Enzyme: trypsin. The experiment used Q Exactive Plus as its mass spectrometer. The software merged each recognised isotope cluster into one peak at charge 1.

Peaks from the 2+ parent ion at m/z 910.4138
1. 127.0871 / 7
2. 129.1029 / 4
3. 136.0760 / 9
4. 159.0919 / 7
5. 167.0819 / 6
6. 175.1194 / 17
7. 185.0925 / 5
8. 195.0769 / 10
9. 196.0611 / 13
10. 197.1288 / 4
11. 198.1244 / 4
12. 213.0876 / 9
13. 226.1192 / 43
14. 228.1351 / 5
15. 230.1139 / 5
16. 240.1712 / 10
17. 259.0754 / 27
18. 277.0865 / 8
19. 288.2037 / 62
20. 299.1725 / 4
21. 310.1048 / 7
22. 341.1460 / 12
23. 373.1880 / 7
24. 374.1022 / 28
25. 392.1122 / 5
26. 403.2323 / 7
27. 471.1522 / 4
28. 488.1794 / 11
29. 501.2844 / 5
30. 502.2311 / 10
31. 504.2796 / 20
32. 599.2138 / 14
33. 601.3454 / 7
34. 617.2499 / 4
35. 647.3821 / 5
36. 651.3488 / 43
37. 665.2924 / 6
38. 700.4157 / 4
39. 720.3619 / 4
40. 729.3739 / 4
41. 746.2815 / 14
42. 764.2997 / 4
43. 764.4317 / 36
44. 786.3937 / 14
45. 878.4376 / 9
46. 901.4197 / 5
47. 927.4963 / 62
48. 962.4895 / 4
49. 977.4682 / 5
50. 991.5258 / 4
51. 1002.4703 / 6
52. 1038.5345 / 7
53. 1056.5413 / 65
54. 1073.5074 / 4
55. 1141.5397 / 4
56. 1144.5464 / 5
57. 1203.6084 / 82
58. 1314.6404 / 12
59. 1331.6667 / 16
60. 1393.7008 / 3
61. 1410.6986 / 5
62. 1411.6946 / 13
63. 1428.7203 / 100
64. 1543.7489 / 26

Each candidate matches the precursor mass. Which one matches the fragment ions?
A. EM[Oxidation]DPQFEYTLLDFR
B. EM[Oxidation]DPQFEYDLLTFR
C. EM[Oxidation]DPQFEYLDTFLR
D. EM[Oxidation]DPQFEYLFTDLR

D

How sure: 99%
Peak labels:
m/z 1428.72: y11
m/z 1203.61: y9
m/z 1056.54: y8
m/z 927.50: y7
m/z 288.20: y2
m/z 651.35: y5
m/z 226.12: int PQ
m/z 764.43: y6
m/z 374.10: b3-H2O
m/z 259.08: b2-H2O
m/z 1543.75: y12
m/z 504.28: y4
m/z 175.12: y1
m/z 1331.67: y10
m/z 746.28: b6-H2O
m/z 599.21: b5-H2O
m/z 1411.69: y11-NH3
m/z 341.15: int DPQ
m/z 1314.64: y10-NH3
m/z 488.18: int M[Oxidation]DPQ
m/z 502.23: int PQFE
m/z 136.08: imm(Y)
m/z 213.09: b2-CH4SO
m/z 277.09: b2
m/z 403.23: y3
m/z 1038.53: y8-H2O
m/z 373.19: int PQF
m/z 665.29: int PQFEY
m/z 392.11: b3
m/z 901.42: precursor-H2O 2+
m/z 1410.70: y11-H2O
m/z 471.15: b4-H2O
m/z 198.12: int PQ-CO
m/z 764.30: b6